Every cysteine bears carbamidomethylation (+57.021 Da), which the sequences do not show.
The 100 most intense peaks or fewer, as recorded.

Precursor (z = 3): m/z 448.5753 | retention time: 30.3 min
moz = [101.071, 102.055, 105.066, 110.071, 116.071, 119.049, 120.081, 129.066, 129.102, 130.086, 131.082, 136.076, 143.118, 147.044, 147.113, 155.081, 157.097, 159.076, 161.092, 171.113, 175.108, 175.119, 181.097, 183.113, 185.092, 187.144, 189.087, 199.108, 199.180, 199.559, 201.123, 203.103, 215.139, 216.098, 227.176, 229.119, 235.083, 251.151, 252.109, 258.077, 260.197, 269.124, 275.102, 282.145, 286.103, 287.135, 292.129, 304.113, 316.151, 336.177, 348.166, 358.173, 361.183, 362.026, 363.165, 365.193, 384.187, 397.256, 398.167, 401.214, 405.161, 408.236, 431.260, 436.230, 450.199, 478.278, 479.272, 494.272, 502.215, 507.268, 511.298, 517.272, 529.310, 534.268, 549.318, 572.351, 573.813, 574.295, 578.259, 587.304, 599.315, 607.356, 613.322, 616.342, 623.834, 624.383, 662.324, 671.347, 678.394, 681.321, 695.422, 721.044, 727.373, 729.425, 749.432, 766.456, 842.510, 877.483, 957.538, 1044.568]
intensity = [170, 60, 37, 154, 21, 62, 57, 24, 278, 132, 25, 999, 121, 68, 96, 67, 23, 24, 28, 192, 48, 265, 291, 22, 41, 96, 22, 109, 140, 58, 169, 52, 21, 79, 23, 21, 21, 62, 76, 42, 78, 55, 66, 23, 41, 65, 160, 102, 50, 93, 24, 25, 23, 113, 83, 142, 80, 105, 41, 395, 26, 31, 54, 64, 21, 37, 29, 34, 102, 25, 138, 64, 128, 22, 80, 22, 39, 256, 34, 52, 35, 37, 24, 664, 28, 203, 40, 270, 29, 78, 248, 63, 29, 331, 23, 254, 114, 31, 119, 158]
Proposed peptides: {"PTTSDLLSKPER": "99%"}
Calculated mass: 1342.7092 Da
Share of listed intensity explained: 35%
Bond coverage: 10 of 11
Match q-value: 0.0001
Protein: Cytochrome c oxidase assembly factor 6 homolog (A0A3Q0KLZ7)
Organism: Schistosoma mansoni
Observed mass: 1342.704 Da
Ion assignments:
- 616.342: y5
- 401.214: y3
- 729.425: y6
- 181.097: b2-H2O
- 175.119: y1
- 171.113: a2
- 1044.568: y9
- 511.298: y4-H2O
- 529.310: y4
- 957.538: y8
- 842.510: y7
- 199.108: b2
- 502.215: b5
- 304.113: internal-TSD
- 384.187: y3-NH3
- 287.135: y2-NH3
- 102.055: immonium E
- 316.151: internal-SDL
- 286.103: internal-TSD-H2O
- 599.315: y5-NH3
- 479.272: y8²⁺
- 623.834: y11²⁺
- 405.161: internal-TTSD
- 282.145: b3-H2O
Probable co-eluting peptide: YQASQAALNHLK (3+), giving y1 147.113, y2 260.197, b2 292.129, b3 363.165, y3 397.256, b4 450.199, b5 578.259, y5 624.383, y6 695.422, y7 766.456

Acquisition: Source species: Schistosoma mansoni. Sample details: material: esophageal fragment; time: adult, 45 days after mouse infection. Proteolysis: trypsin.